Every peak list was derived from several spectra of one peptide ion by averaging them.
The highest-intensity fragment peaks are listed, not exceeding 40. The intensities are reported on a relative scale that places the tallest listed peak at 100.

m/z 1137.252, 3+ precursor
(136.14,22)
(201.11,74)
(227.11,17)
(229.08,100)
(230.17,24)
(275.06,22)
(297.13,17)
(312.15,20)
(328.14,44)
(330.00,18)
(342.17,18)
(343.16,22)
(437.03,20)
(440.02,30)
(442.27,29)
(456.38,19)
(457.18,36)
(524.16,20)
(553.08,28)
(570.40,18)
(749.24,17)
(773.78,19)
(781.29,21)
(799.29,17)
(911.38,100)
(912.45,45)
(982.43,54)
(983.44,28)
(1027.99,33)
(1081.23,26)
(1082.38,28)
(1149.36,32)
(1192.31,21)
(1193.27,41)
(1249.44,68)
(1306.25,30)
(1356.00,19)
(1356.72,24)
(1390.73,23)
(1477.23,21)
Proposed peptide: DLVELQTIISELYGDSN[+0.9840]KPLVVAPGGFYDQK (99%)
Mods: deamidation on N17 | Chemical formula: C155H241N35O51 | Calculated monoisotopic mass: 3408.7341 Da | Intensity explained: 66% | Order not fixed by the main ion series: D1-L2, E11-K18, P19-V22, P24-G26, Y28-D29, Q30-K31
Peak annotations: 275.06: y2, 553.08: y4, 911.38: y8, 456.38: y8(2+), 982.43: y9, 1390.73: y13, 1149.36: y21(2+), 1193.27: y22(2+), 1249.44: y23(2+), 1306.25: y24(2+), 1356.72: y25(2+), 1477.23: y27(2+), 229.08: b2, 328.14: b3, 457.18: b4, 570.40: b5, 799.29: b7, 1356.00: b26(2+), 781.29: b7-H2O, 201.11: a2, 136.14: immonium Y, 983.44: y9+i

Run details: The analysed material came from Zea mays. Fragment ions were generated by HCD. MS2 resolution: low (0.5 m/z tolerance).